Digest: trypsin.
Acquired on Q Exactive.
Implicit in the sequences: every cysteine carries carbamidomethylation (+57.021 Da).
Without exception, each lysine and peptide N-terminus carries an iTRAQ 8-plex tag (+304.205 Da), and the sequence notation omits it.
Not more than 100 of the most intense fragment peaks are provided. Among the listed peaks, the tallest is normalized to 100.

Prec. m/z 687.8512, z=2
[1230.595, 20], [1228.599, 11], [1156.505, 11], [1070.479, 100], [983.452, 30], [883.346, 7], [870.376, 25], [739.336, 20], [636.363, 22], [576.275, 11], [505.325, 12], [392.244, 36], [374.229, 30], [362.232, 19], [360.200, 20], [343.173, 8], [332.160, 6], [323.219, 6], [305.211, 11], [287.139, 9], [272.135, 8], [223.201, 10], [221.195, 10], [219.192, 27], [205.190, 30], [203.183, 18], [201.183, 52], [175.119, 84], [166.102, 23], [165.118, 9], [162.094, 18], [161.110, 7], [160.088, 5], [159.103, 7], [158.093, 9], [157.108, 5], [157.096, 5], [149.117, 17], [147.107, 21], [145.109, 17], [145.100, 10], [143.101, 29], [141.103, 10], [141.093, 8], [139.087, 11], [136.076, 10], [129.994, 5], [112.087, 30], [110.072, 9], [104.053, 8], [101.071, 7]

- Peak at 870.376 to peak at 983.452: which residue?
  Gap of 113.076 observed, consistent with residue mass 113.084 for leucine or isoleucine (L/I).

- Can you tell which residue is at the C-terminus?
  Residue: arginine (R).

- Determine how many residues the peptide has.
  Residues: 9.

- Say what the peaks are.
  104.053 [imm M], 112.087 [imm R-NH3], 136.076 [imm Y], 157.108 [y1-H2O+], 158.093 [y1-NH3+], 175.119 [y1+], 272.135 [y2-NH3+], 305.211 [tag ion], 343.173 [y3-NH3+], 360.200 [y3+], 392.244 [b1+], 505.325 [b2+], 576.275 [y5+], 636.363 [b3+], 739.336 [y6+], 870.376 [y7+], 983.452 [y8+]

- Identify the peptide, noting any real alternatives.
  SLMYSEANR (0.99)

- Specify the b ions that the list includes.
  b1, b2 and b3.

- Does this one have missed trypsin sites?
  No site was missed.

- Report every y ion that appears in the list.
  y1, y3, y5, y6, y7 and y8.

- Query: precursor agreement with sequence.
  Error in ppm: -2.7 (calculated m/z 687.8531).